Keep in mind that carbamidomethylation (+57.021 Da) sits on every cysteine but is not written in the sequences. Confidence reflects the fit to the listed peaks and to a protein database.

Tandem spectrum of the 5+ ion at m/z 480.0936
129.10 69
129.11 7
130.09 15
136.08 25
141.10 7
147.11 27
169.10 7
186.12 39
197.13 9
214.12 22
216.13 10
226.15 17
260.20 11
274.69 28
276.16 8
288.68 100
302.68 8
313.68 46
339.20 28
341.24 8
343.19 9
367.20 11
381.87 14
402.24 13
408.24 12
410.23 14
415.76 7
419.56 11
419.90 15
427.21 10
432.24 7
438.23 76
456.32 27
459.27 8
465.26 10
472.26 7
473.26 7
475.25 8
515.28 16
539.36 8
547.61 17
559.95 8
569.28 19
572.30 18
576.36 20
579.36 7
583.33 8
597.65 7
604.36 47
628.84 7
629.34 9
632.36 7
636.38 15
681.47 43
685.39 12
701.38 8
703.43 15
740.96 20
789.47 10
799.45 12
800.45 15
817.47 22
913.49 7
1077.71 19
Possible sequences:
  RPPGT(-18.01)IVNVSTSKPTVVPKPVLK | 0.40
  another sequence or form | 0.60
Neutral mass: 2395.432 Da
Interpreted peaks:
129.10 69 y1-H2O
129.11 7 ?
130.09 15 y1-NH3
136.08 25 ?
141.10 7 ?
147.11 27 y1
169.10 7 ?
186.12 39 ?
197.13 9 ?
214.12 22 ?
216.13 10 ?
226.15 17 ?
260.20 11 y2
274.69 28 ?
276.16 8 ?
288.68 100 ?
302.68 8 b6++
313.68 46 ?
339.20 28 ?
341.24 8 y6++
343.19 9 ?
367.20 11 ?
381.87 14 ?
402.24 13 ?
408.24 12 b4
410.23 14 ?
415.76 7 ?
419.56 11 ?
419.90 15 ?
427.21 10 ?
432.24 7 ?
438.23 76 ?
456.32 27 y4
459.27 8 ?
465.26 10 ?
472.26 7 ?
473.26 7 b5-H2O
475.25 8 ?
515.28 16 ?
539.36 8 y10++
547.61 17 ?
559.95 8 ?
569.28 19 ?
572.30 18 ?
576.36 20 a6
579.36 7 ?
583.33 8 ?
597.65 7 ?
604.36 47 b6
628.84 7 ?
629.34 9 ?
632.36 7 ?
636.38 15 ?
681.47 43 y6
685.39 12 ?
701.38 8 ?
703.43 15 b7
740.96 20 y14++
789.47 10 a8
799.45 12 b8-H2O
800.45 15 b8-NH3
817.47 22 b8
913.49 7 ?
1077.71 19 y10

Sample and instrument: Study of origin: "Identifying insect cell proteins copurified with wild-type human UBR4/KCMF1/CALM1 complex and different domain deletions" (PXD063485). The sample originates from Trichoplusia ni. Experimental condition: strain: High Five cells; material: purified recombinant human UBR4/KCMF1/CALM1 complex with copurified insect proteins; extract: HisTrap affinity and size-exclusion purification. The digest was prepared with trypsin. The mass spectrometer used was Orbitrap Exploris 480, with HCD as the fragmentation method.